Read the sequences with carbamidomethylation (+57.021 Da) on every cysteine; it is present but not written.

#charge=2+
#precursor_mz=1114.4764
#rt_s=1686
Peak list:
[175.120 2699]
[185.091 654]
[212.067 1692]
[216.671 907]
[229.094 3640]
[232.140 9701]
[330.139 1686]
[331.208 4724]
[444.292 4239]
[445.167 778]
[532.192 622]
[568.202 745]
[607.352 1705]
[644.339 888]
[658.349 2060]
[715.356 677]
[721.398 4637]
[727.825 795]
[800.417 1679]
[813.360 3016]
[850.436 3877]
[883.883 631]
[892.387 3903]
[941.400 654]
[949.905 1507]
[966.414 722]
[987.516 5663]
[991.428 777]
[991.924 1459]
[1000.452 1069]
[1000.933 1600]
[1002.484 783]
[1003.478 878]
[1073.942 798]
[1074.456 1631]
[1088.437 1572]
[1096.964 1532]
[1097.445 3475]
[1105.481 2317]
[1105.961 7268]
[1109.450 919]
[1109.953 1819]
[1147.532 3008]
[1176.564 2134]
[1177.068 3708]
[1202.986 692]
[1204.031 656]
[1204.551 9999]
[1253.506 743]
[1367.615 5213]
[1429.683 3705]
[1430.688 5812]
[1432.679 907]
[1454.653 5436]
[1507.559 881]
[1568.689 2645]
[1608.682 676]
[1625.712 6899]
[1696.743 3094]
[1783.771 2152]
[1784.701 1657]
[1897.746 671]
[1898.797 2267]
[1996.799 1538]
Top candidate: NNTDSAGNSYGCHENYLVGR
Est. probability: 99%
Chemical formula: C90H134N30O35S | Monoisotopic mass: 2226.9349 Da | Intensity explained: 72% | Taxon: Frankia alni | Precursor neutral mass: 2226.938 Da
Assigned peaks:
175.120,y1
212.067,b2-NH3
229.094,b2
232.140,y2
330.139,b3
331.208,y3
444.292,y4
445.167,b4
532.192,b5
607.352,y5
721.398,y6
727.825,y12²⁺
813.360,y14²⁺
850.436,y7
883.883,y16-NH3²⁺
892.387,y16²⁺
941.400,y17-NH3²⁺
949.905,y17²⁺
987.516,y8
991.428,y18-H2O²⁺
991.924,y18-NH3²⁺
1105.481,p-H2O²⁺
1105.961,p-NH3²⁺
1147.532,y9
1204.551,y10
1367.615,y11
1454.653,y12
1507.559,b14
1568.689,y13
1608.682,y14-NH3
1625.712,y14
1696.743,y15
1783.771,y16
1897.746,b17
1898.797,y17
1996.799,b18

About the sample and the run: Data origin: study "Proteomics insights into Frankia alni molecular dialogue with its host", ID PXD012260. The biological source of the sample is Frankia alni ACN14a. The sample: strain: ACN14a. The proteins underwent trypsin digestion. These spectra were measured on Q Exactive.